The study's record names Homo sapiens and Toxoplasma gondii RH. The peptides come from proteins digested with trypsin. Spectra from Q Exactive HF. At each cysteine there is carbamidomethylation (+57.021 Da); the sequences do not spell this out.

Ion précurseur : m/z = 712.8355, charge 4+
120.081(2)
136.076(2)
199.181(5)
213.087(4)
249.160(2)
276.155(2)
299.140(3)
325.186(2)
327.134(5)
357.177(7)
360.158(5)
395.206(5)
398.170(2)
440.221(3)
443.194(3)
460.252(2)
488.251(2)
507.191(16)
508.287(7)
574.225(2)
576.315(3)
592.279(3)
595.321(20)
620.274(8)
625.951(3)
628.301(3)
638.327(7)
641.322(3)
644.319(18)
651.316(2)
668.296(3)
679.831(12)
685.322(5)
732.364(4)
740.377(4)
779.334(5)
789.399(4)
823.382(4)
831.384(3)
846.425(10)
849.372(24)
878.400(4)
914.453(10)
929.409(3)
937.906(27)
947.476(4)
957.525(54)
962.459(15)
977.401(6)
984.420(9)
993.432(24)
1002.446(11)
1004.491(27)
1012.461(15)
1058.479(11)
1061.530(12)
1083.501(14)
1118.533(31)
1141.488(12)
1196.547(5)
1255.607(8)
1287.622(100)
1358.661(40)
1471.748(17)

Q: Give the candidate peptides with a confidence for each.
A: IIPDFM(ox)IQGGDFENHNGTGGHSIYGR
Match confidence: 99%

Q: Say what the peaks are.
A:
120.08 imm F
136.08 imm Y
199.18 a2
360.16 internal PDF
395.21 y3
507.19 internal PDFM(ox)
508.29 y4
595.32 y5
620.27 internal PDFM(ox)I
628.30 y12^2+
668.30 y19^3+
685.32 y13^2+
789.40 y7
823.38 y15^2+
846.43 y8
929.41 y18-NH3^2+
937.91 y18^2+
947.48 y9
993.43 b18-NH3^2+
1004.49 y10
1058.48 y20^2+
1118.53 y11
1196.55 y22-H2O^2+
1255.61 y12

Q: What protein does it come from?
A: Peptidyl-prolyl cis-trans isomerase (BN1205_051860, B9PYI6, Toxoplasma gondii), residues 70 to 95.

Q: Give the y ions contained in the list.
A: y3, y4, y5, y7, y8, y9, y10, y11, y12, y13, y15, y18, y19 and y20.

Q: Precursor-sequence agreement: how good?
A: From the calculated m/z, 712.8331, an error of +3.3 ppm follows.

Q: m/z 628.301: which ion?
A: At m/z 628.301: y12^2+, corresponding to the last 12 residues (HNGTGGHSIYGR), charge 2+.